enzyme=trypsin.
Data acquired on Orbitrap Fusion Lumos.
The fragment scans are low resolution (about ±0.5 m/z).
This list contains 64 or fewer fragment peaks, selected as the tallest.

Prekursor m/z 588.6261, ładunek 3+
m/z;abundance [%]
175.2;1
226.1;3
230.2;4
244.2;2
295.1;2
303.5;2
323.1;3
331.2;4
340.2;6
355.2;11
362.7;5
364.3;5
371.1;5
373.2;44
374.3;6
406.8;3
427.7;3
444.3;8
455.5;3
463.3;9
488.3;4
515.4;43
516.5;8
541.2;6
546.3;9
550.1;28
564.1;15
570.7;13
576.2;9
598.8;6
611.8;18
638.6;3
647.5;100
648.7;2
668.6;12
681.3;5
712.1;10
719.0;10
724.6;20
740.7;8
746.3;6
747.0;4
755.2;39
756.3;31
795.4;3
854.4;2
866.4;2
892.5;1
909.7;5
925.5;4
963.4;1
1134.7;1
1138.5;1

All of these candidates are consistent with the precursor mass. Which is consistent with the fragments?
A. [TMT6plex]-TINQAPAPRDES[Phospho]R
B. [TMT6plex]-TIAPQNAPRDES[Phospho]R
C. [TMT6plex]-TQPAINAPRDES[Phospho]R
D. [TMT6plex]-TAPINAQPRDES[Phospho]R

Pick B, [TMT6plex]-TIAPQNAPRDES[Phospho]R. Tally of matched b and y ions: 9 for A, 11 for B, 9 for C and 7 for D.

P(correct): 99%
Peak assignments: [(175.2, "y1"), (244.2, "y2-H3PO4"), (331.2, "b1"), (373.2, "y3-H3PO4"), (374.3, "y3-H3PO4 M+1"), (406.8, "y7-H3PO4 2+"), (427.7, "b6 2+"), (444.3, "b2"), (463.3, "b7 2+"), (488.3, "y4-H3PO4"), (515.4, "b3"), (516.5, "b3 M+1"), (576.2, "y10-H3PO4 2+"), (611.8, "y11-H3PO4 2+"), (647.5, "b10 2+"), (668.6, "y12-H3PO4 2+"), (712.1, "b11 2+"), (740.7, "b5"), (746.3, "b12-H3PO4 2+"), (795.4, "b12 2+"), (854.4, "b6"), (925.5, "b7")]